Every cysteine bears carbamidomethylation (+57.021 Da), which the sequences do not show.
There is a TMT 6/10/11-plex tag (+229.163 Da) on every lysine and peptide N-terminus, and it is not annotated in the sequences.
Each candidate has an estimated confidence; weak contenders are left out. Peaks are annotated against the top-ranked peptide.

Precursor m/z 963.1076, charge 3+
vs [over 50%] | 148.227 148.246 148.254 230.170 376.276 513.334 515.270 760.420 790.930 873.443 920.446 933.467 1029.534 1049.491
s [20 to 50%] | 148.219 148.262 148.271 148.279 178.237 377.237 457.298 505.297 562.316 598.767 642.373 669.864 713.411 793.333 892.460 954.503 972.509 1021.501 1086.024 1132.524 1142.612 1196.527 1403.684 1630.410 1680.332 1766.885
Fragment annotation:
y1 376.276
cleaved tag 230.170
y5 873.443
b7 1049.491
y7 1029.534
y2 513.334
b6 920.446
y7++ 515.270
b5 760.420
y8 1142.612
b2 505.297
y10 1403.684
y6-H2O 954.503
y6 972.509
b8-CH4SO 1132.524
y4 713.411
b3 562.316
b8 1196.527
a7 1021.501
y3 642.373
b1 377.237
Leading candidate: FQGPTCEM[Oxidation]CQTCLGVCAEHK
P(correct): 0.99
Could also be: none
Chemical formula: C113[13C]8H193N31[15N]2O38S5
Calculated mass: 2886.2997 Da
Intensity explained: 54%
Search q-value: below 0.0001
Protein's organism: Felis catus
Measured neutral mass: 2886.301 Da
Residues the ladder does not order: P4-T5, C9-Q10, T11-C12

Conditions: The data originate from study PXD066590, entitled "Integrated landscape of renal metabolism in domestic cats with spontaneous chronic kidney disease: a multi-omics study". The analysed material came from Felis catus. Recorded for this sample: material: kidney cortex. Cleavage enzyme: trypsin. The instrument was Orbitrap Fusion Lumos.